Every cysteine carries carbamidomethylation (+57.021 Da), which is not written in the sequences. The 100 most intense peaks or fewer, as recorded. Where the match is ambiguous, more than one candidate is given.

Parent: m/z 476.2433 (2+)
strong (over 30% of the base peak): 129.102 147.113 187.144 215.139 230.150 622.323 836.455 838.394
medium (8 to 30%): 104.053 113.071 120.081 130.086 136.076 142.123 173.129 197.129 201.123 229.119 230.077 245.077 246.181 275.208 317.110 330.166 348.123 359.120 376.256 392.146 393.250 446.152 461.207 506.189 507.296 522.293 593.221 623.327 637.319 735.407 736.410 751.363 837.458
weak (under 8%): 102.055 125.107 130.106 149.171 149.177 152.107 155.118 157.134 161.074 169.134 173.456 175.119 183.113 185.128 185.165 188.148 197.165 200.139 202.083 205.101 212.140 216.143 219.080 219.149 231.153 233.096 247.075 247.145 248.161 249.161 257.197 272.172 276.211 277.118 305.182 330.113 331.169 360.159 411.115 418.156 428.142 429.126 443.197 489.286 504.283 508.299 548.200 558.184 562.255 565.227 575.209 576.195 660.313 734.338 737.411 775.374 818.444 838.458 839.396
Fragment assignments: 147.11 = y(1) | 246.18 = y(2) | 393.25 = y(3) | 522.29 = y(4) | 637.32 = y(5) | 751.36 = y(6) | 838.39 = y(7) | 201.12 = b(2) | 129.10 = y(1)-H2O | 130.09 = y(1)-NH3 | 504.28 = y(4)-H2O | 734.34 = y(6)-NH3 | 183.11 = b(2)-H2O | 173.13 = a(2) | 317.11 = internal SND | 359.12 = internal NDE | 392.15 = internal DEF | 446.15 = internal SNDE | 506.19 = internal NDEF | 102.06 = immonium E | 120.08 = immonium F | 130.11 = y(1)-H2O 13C | 839.40 = y(7) 13C
Peptide call: LSNDEFVK (0.99)
PTMs: none; Mass error: +1.2 ppm; Backbone bonds with an ion: 7 of 7; Species: Fusobacterium nucleatum; Residues whose order the peaks leave open: none
Likely interfering peptide: ITLDMTKK/2 at m/z 475.27, with 215.14 = b(2) | 275.21 = y(2) | 376.26 = y(3) | 507.30 = y(4) | 622.32 = y(5) | 735.41 = y(6) | 836.46 = y(7)

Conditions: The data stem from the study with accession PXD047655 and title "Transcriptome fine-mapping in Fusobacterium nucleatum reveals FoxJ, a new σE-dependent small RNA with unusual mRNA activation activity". The sample material stems from Fusobacterium nucleatum subsp. nucleatum ATCC 23726. Experimental condition: strain: ATCC 23726; material: cells; genome: NZ_CP028109.1. The protein sample was treated with trypsin for digestion. Acquisition details: instrument Orbitrap Fusion, fragmentation HCD.